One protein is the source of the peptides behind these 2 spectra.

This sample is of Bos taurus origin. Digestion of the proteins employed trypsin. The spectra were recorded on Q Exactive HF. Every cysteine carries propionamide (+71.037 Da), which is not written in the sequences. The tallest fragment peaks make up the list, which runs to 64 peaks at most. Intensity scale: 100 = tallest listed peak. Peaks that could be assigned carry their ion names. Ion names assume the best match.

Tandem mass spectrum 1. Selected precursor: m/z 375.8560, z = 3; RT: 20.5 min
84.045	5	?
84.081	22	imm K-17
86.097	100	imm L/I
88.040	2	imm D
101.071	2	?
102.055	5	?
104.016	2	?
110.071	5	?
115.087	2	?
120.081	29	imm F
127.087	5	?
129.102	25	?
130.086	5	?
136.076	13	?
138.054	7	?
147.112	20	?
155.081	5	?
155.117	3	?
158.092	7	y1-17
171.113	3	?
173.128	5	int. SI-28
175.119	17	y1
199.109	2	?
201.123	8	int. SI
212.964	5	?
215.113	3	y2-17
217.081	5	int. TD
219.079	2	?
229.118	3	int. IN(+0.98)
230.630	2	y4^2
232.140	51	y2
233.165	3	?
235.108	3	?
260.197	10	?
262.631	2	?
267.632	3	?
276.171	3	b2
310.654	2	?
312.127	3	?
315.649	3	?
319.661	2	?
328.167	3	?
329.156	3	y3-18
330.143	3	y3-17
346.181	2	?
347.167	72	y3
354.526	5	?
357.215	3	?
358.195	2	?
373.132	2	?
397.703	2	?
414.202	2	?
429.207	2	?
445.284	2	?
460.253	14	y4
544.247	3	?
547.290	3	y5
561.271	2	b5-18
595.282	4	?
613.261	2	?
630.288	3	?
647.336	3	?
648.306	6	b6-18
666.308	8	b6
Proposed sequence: FKTDSSIN(+0.98)GR
Est. probability: 0.98
Also possible: none

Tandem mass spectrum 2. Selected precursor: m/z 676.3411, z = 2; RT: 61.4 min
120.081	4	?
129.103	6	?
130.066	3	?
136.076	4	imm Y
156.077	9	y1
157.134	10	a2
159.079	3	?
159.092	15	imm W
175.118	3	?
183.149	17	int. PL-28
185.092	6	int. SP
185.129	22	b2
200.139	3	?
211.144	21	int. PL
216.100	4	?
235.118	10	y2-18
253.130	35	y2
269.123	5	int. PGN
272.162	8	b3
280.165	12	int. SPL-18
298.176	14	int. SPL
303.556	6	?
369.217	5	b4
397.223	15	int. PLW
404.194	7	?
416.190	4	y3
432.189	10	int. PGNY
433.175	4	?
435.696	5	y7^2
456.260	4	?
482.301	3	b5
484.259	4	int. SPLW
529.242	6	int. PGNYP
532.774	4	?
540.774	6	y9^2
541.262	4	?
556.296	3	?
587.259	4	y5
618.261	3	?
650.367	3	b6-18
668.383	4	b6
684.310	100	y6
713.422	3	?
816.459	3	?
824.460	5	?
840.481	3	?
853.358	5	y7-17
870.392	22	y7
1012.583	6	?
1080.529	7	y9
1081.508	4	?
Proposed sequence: IASPLWPGNYPH
Est. probability: 0.99
Also possible: none

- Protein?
  Cubilin (CUBN, F1MKV7).